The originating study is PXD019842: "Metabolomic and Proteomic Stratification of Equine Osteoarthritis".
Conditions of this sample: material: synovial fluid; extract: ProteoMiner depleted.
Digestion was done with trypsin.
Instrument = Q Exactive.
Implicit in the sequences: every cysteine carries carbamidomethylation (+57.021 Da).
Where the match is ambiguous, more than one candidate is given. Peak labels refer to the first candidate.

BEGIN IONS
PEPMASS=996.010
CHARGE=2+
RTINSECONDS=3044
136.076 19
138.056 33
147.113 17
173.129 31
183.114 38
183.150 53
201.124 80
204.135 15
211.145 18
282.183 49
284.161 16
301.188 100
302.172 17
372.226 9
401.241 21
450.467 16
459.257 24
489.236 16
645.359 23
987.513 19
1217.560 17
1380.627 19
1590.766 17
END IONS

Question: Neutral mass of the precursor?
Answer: First m/z − 1.00728, then × 2: 1990.005 Da.

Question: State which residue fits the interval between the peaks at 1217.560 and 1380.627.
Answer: The gap amounts to 163.067; the matching residue is tyrosine (Y) at residue mass 163.063.

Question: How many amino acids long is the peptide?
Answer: Its length is 20 residues.

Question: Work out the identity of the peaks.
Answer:
147.113  y1
204.135  y2
301.188  y3
372.226  y4
459.257  y5
645.359  y7
987.513  y11
1217.560  y13
1380.627  y14
1590.766  y16
201.124  b2
401.241  b4
284.161  y3-NH3
183.114  b2-H2O
282.183  b3-H2O
173.129  a2
183.150  PI-CO internal
211.145  PI internal
302.172  TVT internal
489.236  PIYD internal
136.076  imm Y

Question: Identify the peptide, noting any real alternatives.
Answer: VTVTPIYDDGEGVSVSAPGK
Confidence: 0.99

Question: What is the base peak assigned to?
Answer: The ion at m/z 301.188 is y3, corresponding to the last 3 residues (PGK), charge 1+.